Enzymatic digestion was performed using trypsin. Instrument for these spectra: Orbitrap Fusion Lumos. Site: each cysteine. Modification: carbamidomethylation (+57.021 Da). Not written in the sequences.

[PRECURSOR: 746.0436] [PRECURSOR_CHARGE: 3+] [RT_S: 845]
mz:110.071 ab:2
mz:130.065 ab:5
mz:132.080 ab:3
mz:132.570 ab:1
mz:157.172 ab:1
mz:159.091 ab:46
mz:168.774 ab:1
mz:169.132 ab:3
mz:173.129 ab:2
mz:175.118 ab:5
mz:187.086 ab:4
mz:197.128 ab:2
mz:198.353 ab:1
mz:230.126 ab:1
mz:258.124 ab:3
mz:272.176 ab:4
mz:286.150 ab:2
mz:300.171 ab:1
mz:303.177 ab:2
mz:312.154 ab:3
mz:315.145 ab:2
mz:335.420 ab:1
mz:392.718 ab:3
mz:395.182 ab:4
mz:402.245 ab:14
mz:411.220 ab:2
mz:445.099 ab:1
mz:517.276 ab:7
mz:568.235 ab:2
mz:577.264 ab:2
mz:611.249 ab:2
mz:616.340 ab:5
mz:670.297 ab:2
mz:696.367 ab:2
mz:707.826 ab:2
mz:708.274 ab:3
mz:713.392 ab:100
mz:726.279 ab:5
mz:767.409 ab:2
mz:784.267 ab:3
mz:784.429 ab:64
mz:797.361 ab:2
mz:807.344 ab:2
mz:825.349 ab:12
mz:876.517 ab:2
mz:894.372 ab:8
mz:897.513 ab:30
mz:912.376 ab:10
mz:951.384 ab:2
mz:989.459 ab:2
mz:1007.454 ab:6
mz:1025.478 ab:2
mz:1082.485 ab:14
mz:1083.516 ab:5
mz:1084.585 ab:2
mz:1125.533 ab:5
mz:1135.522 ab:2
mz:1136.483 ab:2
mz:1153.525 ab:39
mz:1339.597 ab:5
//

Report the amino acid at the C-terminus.
Arginine, i.e. R.

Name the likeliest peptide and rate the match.
- AWHSEDVSLGAWLAPVDVQR | secure, 99%

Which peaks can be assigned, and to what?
[(175.118, "y1+"), (303.177, "y2+"), (402.245, "y3+"), (517.276, "y4+"), (616.340, "y5+"), (713.392, "y6+"), (784.429, "y7+"), (392.718, "y7++"), (897.513, "y8+"), (258.124, "b2+"), (395.182, "b3+"), (726.279, "b6+"), (825.349, "b7+"), (912.376, "b8+"), (1082.485, "b10+"), (1153.525, "b11+"), (577.264, "b11++"), (1339.597, "b12+"), (286.150, "y2-NH3+"), (696.367, "y6-NH3+"), (767.409, "y7-NH3+"), (708.274, "b6-H2O+"), (807.344, "b7-H2O+"), (894.372, "b8-H2O+"), (1007.454, "b9-H2O+"), (1135.522, "b11-H2O+"), (230.126, "a2+"), (797.361, "a7+"), (1125.533, "a11+"), (169.132, "internal PV-CO"), (197.128, "internal PV"), (272.176, "internal WL-CO"), (300.171, "internal WL"), (312.154, "internal PVD"), (315.145, "internal GAW"), (411.220, "internal PVDV"), (110.071, "immonium H"), (159.091, "immonium W")]

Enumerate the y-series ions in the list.
y1, y2, y3, y4, y5, y6, y7 and y8.

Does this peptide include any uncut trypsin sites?
Zero missed sites.